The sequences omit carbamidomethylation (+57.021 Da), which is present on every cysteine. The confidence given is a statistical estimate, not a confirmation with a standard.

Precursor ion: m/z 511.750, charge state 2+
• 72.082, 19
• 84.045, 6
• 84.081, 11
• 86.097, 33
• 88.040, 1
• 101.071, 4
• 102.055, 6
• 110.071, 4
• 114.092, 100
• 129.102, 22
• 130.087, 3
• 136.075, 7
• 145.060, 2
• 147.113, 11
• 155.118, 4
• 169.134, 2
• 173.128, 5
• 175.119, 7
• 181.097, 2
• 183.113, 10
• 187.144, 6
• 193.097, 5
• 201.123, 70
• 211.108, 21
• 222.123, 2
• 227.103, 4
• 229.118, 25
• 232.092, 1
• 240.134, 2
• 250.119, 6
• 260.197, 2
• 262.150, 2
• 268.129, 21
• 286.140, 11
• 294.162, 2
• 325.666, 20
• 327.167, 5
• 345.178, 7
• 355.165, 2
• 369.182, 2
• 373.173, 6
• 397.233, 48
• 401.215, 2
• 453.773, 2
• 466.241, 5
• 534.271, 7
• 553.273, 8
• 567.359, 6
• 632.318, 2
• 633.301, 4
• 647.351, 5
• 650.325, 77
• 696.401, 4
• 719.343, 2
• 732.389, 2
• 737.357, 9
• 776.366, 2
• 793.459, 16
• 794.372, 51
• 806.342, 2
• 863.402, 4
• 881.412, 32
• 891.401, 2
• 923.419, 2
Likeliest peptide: SPTSPSYGAR, probability 99%
Modified residues: none
Elemental formula: C43H67N13O16
Monoisotopic mass: 1021.4829 Da
Matched intensity: 25%
Cleavages seen: 5 of 9
Order taken from the database: S1-T3, Y7-A9
Fragment ions:
m/z 136.08: imm Y
m/z 175.12: y1
m/z 268.13: b3-18
m/z 286.14: b3
m/z 325.67: y6^2+
m/z 345.18: a4
m/z 355.17: b4-18
m/z 369.18: y7^2+
m/z 373.17: b4
m/z 466.24: y4
m/z 553.27: y5
m/z 632.32: y6-18
m/z 633.30: y6-17
m/z 650.33: y6
m/z 719.34: y7-18
m/z 737.36: y7

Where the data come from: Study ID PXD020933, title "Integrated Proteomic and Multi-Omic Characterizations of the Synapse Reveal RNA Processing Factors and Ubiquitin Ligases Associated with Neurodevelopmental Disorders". Species listed for the study: Homo sapiens and Mus musculus. Recorded for this sample: strain: hiPSC-derived induced neurons; material: induced neurons; time: 3 weeks; extract: postsynaptic density fraction. Proteins were proteolysed with trypsin. The fragmentation method was HCD, and the measurements were made on Q Exactive.